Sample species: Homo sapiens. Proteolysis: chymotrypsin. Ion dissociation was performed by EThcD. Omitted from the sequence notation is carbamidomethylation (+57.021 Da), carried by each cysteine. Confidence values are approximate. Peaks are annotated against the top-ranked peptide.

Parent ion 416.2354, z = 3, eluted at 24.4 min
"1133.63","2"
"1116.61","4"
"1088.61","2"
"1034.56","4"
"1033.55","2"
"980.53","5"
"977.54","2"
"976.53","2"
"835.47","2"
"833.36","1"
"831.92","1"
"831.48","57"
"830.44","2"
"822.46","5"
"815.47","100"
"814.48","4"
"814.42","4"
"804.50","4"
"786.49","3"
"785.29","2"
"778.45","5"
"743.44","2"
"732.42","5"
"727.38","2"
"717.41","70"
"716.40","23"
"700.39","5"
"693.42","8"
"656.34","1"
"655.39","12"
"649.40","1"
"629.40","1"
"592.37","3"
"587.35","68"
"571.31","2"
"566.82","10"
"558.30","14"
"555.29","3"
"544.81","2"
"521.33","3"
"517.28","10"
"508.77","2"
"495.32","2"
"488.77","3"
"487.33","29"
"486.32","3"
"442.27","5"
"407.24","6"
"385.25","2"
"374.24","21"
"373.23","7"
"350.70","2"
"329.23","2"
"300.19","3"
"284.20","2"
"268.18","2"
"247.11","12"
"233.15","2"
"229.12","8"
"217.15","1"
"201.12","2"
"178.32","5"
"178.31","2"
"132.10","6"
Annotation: {"132.10": "y_1 +L", "385.25": "y_4 +PGV", "442.27": "y_5 +G", "571.31": "y_6 +E", "555.29": "z_6", "656.34": "z_7 +T", "727.38": "z_8 +A", "980.53": "z_10 +RP", "508.77": "b_10++", "558.30": "b_11++ +V", "268.18": "c_2 +HI", "521.33": "c_4 +RP", "592.37": "c_5 +A", "693.42": "c_6 +T", "822.46": "c_7 +E", "976.53": "c_9 +GP", "488.77": "c_9++", "1033.55": "c_10 +G", "517.28": "c_10++", "566.82": "c_11++ +V", "977.54": "c_9 13C"}
Ranked matches: {"HIRPATEGPGVL": "90%"}
Formula: C55H91N17O16
Precursor error: +1.1 ppm
Matched intensity: 15%
Bonds covered: 9 of 11
Taxon: Homo sapiens
Residues the ladder does not order: H1-I2, R3-P4